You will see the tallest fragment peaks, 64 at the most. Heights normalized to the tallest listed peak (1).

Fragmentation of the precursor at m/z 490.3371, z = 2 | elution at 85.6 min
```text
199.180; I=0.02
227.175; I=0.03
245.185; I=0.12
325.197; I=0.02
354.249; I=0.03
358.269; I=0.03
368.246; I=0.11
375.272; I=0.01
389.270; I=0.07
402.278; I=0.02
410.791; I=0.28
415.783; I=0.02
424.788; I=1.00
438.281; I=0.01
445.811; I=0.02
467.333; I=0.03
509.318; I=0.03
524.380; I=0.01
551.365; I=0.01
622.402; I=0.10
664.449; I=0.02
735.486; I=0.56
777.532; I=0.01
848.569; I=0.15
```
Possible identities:
  APRALLLLL (fair)
  LARPALLLL (speculative)
Measured neutral mass: 978.660 Da
Explained peaks (top candidate): {"y2 +LL": 245.185, "y3 +L": 358.269, "b3 +APR": 325.197, "b5 +AL": 509.318, "b6 +L": 622.402, "b7 +L": 735.486, "b7++": 368.246, "b8 +L": 848.569, "b8++": 424.788, "y2-H2O": 227.175, "b8-H2O++": 415.783, "internal PRAL": 438.281, "internal PRALL": 551.365, "internal PRALLL": 664.449}

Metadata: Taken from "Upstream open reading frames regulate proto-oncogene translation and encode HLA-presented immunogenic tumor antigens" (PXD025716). Species: Homo sapiens. Immunopeptidome study searching for HLA class I ligands derived from upstream open reading frames (uORFs) in malignant and benign tissues to find tumor-associated antigens. This deposit holds only benign CD34-enriched hematopoietic progenitor cells from five donors, each measured in 3 to 5 technical replicate injections. Sample details: material: CD34-enriched hematopoietic progenitor cells from mobilized blood; clinical group: benign (no hematological malignancy); extract: HLA class I peptides (W6/32 immunoaffinity); method: nano-LC-MS/MS, Orbitrap Fusion Lumos, CID, positive. Protease: none. Fragmentation mode: CID.